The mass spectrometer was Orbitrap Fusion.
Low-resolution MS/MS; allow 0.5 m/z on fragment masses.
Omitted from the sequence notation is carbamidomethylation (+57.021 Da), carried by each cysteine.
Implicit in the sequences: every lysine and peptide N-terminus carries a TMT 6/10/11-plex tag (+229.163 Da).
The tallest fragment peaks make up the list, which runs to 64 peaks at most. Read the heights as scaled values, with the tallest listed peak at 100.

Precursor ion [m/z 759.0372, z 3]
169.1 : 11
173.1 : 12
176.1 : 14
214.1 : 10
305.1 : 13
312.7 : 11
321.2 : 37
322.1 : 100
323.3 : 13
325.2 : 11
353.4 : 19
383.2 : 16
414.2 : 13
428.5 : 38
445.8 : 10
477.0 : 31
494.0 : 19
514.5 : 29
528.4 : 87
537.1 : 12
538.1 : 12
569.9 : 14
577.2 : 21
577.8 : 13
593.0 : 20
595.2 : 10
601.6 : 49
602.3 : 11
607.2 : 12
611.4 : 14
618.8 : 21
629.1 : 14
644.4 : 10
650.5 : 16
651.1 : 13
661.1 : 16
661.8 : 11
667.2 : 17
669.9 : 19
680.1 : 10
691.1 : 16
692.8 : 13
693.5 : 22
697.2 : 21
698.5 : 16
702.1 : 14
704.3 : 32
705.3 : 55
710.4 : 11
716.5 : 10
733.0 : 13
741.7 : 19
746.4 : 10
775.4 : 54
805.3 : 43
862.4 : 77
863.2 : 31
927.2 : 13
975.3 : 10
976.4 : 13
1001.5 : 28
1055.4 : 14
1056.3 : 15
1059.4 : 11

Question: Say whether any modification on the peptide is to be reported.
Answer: Yes, it carries phosphorylation on S1 and oxidation on M9.

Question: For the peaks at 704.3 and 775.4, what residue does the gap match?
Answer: Gap of 71.1 observed, consistent with residue mass 71.0 for alanine (A).

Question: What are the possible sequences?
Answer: S[+79.9663]RADLTAEM[+15.9949]ISAPLGDFR
Conf.: highly likely, 90%
Lower-ranked matches: SRADLT[+79.9663]AEM[+15.9949]ISAPLGDFR, less likely, 5%
Localization is not certain.

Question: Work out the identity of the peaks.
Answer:
322.1	y(2) +FR
704.3	y(6)
775.4	y(7) +A
862.4	y(8) +S
661.8	y(12)++
312.7	b(3)++ +S[+79.9663]RA
477.0	b(6)++ +DLT
305.1	y(2)-NH3
321.2	b(4)-H3PO4++
428.5	b(6)-H3PO4++
1055.4	b(8)-H3PO4
528.4	b(8)-H3PO4++
601.6	b(9)-H3PO4++
702.1	b(11)-H3PO4++
607.2	y(5) or b(3)-NH3
863.2	y(8) iso1

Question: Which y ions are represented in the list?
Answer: y2, y6, y7, y8 and y12.

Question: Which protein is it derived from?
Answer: Cdc42 effector protein 4 (CDC42EP4, Q9H3Q1), residues 18 to 35.

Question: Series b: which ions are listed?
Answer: b3 and b6.